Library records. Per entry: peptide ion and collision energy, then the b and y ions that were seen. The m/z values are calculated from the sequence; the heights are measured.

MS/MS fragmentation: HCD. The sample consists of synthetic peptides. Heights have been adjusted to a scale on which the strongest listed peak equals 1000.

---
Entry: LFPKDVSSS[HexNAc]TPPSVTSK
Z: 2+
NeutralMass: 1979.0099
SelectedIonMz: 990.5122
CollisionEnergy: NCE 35
peakList:
  - [147.113, 40, "y1"]
  - [234.145, 110, "y2"]
  - [261.160, 70, "b2"]
  - [335.193, 170, "y3"]
  - [434.261, 50, "y4"]
  - [521.293, 20, "y5"]
  - [601.334, 20, "b5"]
  - [618.346, 110, "y6"]
  - [700.403, 40, "b6"]
  - [715.398, 1000, "y7"]
  - [816.446, 130, "y8"]

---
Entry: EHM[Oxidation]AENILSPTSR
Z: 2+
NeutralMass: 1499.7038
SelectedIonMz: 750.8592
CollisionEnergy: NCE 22
peakList:
  - [267.109, 420, "b2"]
  - [414.144, 140, "b3"]
  - [460.251, 840, "y4"]
  - [547.283, 1000, "y5"]
  - [614.224, 100, "b5"]
  - [660.367, 570, "y6"]
  - [686.338, 390, "y12²⁺"]
  - [773.452, 100, "y7"]
  - [841.351, 110, "b7"]
  - [887.495, 250, "y8"]
  - [954.435, 370, "b8"]
  - [1016.537, 250, "y9"]
  - [1041.467, 320, "b9"]
  - [1087.574, 440, "y10"]
  - [1234.610, 560, "y11"]

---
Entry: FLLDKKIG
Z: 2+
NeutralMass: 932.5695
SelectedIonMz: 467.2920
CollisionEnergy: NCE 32
peakList:
  - [189.123, 160, "y2"]
  - [261.160, 680, "b2"]
  - [317.218, 490, "y3"]
  - [337.216, 230, "y6²⁺"]
  - [393.758, 380, "y7²⁺"]
  - [429.776, 90, "b7²⁺"]
  - [445.313, 460, "y4"]
  - [560.340, 450, "y5"]
  - [673.424, 1000, "y6"]
  - [745.461, 120, "b6"]
  - [786.508, 230, "y7"]

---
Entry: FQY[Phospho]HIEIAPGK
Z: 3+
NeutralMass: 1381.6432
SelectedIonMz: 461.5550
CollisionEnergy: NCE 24
peakList:
  - [147.113, 130, "y1"]
  - [204.134, 50, "y2"]
  - [276.134, 100, "b2"]
  - [301.187, 420, "y3"]
  - [328.615, 80, "b4²⁺"]
  - [364.221, 70, "y7²⁺"]
  - [372.224, 160, "y4"]
  - [385.157, 60, "b5²⁺"]
  - [432.751, 30, "y8²⁺"]
  - [449.678, 210, "b6²⁺"]
  - [485.308, 190, "y5"]
  - [506.220, 60, "b7²⁺"]
  - [519.164, 10, "b3"]
  - [541.739, 60, "b8²⁺"]
  - [554.265, 1000, "y9²⁺"]
  - [614.351, 210, "y6"]
  - [618.295, 420, "y10²⁺"]
  - [656.223, 230, "b4"]
  - [727.435, 70, "y7"]
  - [769.307, 30, "b5"]
  - [898.349, 100, "b6"]
  - [1011.434, 40, "b7"]
  - [1082.471, 90, "b8"]

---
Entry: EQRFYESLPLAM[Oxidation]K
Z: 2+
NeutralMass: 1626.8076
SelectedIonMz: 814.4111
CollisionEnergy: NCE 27
peakList:
  - [147.113, 150, "y1"]
  - [258.108, 10, "b2"]
  - [294.148, 420, "y2"]
  - [365.185, 320, "y3"]
  - [414.210, 70, "b3"]
  - [470.712, 20, "b7²⁺"]
  - [478.269, 30, "y4"]
  - [527.254, 80, "b8²⁺"]
  - [561.278, 30, "b4"]
  - [575.322, 620, "y5"]
  - [575.780, 130, "b9²⁺"]
  - [632.322, 60, "b10²⁺"]
  - [667.841, 80, "b11²⁺"]
  - [685.860, 20, "y11²⁺"]
  - [688.406, 30, "y6"]
  - [724.341, 50, "b5"]
  - [749.890, 310, "y12²⁺"]
  - [775.438, 60, "y7"]
  - [853.384, 180, "b6"]
  - [904.481, 20, "y8"]
  - [940.416, 140, "b7"]
  - [1053.500, 1000, "b8"]
  - [1067.544, 10, "y9"]
  - [1150.553, 40, "b9"]
  - [1214.613, 20, "y10"]
  - [1263.637, 280, "b10"]
  - [1334.674, 380, "b11"]
  - [1481.709, 70, "b12"]

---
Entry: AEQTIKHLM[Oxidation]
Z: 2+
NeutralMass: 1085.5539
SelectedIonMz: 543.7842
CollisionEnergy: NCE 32
peakList:
  - [166.053, 510, "y1"]
  - [201.087, 570, "b2"]
  - [279.137, 290, "y2"]
  - [329.146, 170, "b3"]
  - [379.715, 30, "y6²⁺"]
  - [404.719, 60, "b7²⁺"]
  - [416.196, 490, "y3"]
  - [430.193, 140, "b4"]
  - [443.744, 250, "y7²⁺"]
  - [461.261, 60, "b8²⁺"]
  - [508.266, 180, "y8²⁺"]
  - [544.291, 1000, "y4"]
  - [657.375, 350, "y5"]
  - [758.423, 650, "y6"]
  - [808.431, 80, "b7"]
  - [886.482, 280, "y7"]
  - [921.515, 140, "b8"]
  - [1015.524, 30, "y8"]

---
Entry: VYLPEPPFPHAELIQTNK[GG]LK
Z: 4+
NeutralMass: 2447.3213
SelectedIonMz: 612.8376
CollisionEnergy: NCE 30
peakList:
  - [147.113, 60, "y1"]
  - [260.197, 50, "y2"]
  - [263.139, 840, "b2"]
  - [359.216, 10, "y5²⁺"]
  - [376.223, 120, "b3"]
  - [423.246, 30, "y6²⁺"]
  - [470.268, 10, "y11³⁺"]
  - [479.788, 20, "y7²⁺"]
  - [502.335, 70, "y3"]
  - [616.344, 270, "y15³⁺"]
  - [691.709, 80, "y17³⁺"]
  - [704.899, 10, "y11²⁺"]
  - [717.425, 290, "y5"]
  - [729.404, 30, "y18³⁺"]
  - [753.425, 90, "y12²⁺"]
  - [845.484, 210, "y6"]
  - [875.486, 140, "y14²⁺"]
  - [924.012, 1000, "y15²⁺"]
  - [958.568, 50, "y7"]
  - [988.534, 30, "y16²⁺"]
  - [1071.652, 20, "y8"]
  - [1200.695, 30, "y9"]
  - [1505.844, 10, "y12"]

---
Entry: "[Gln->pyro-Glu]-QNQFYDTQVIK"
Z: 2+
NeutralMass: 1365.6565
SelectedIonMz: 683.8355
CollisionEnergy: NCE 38
peakList:
  - [147.113, 320, "y1"]
  - [226.082, 660, "b2"]
  - [260.197, 250, "y2"]
  - [354.141, 1000, "b3"]
  - [359.265, 160, "y3"]
  - [487.324, 70, "y4"]
  - [501.209, 130, "b4"]
  - [588.372, 190, "y5"]
  - [664.273, 20, "b5"]
  - [703.398, 250, "y6"]
  - [866.462, 230, "y7"]
  - [880.347, 10, "b7"]
  - [1013.530, 60, "y8"]

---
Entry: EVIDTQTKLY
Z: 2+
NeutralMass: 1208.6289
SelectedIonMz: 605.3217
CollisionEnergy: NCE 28
peakList:
  - [182.081, 530, "y1"]
  - [229.118, 1000, "b2"]
  - [295.165, 300, "y2"]
  - [342.202, 50, "b3"]
  - [377.211, 50, "y6²⁺"]
  - [423.260, 240, "y3"]
  - [457.229, 60, "b4"]
  - [491.266, 160, "y8²⁺"]
  - [524.308, 270, "y4"]
  - [558.277, 30, "b5"]
  - [652.366, 210, "y5"]
  - [753.414, 510, "y6"]
  - [787.383, 80, "b7"]
  - [868.441, 1000, "y7"]
  - [915.478, 120, "b8"]
  - [981.525, 850, "y8"]
  - [1028.562, 180, "b9"]
  - [1080.594, 20, "y9"]